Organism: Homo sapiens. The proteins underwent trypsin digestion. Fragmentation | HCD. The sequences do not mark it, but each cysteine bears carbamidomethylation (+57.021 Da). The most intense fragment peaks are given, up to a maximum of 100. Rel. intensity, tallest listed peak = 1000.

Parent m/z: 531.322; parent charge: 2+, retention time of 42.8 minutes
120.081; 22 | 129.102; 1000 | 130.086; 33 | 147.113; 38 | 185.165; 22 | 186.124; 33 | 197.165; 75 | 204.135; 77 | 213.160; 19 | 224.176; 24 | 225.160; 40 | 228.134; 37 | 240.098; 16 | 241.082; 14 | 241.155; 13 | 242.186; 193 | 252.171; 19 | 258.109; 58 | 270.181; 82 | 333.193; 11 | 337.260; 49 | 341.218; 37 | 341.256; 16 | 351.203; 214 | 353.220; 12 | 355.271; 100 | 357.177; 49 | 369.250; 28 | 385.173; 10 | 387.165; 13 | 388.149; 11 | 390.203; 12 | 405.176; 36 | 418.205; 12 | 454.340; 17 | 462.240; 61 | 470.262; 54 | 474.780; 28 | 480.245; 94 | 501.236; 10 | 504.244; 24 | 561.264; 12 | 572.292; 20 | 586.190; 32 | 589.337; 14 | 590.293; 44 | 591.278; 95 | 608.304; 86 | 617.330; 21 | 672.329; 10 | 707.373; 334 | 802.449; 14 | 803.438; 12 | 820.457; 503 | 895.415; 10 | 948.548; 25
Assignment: LKIVQEFGK (confident)
Formula: C50H84N12O13; Calculated monoisotopic mass: 1060.6281 Da; Intensity explained: 88%; Cleavages seen: 8 of 8; Source protein: STAM-binding protein (STAMBP, O95630); Residues: 179-187; Organism: Homo sapiens; Neutral mass: 1060.629 Da
Fragment matches:
120.081: imm. F
129.102: y1-H2O+
130.086: y1-NH3+
147.113: y1+
185.165: internal IV-CO
186.124: y2-H2O+
204.135: y2+
213.160: internal IV
224.176: b2-H2O+
225.160: b2-NH3+
228.134: internal VQ
240.098: internal QE-H2O
242.186: b2+
258.109: internal QE
333.193: y3-H2O+
337.260: b3-H2O+
341.218: internal IVQ
341.256: internal KIV
351.203: y3+
355.271: b3+
357.177: internal VQE
387.165: internal QEF-H2O
405.176: internal QEF
454.340: b4+
470.262: internal IVQE
474.780: y8++
480.245: y4+
504.244: internal VQEF
590.293: y5-H2O+
591.278: y5-NH3+
608.304: y5+
707.373: y6+
802.449: y7-H2O+
803.438: y7-NH3+
820.457: y7+
948.548: y8+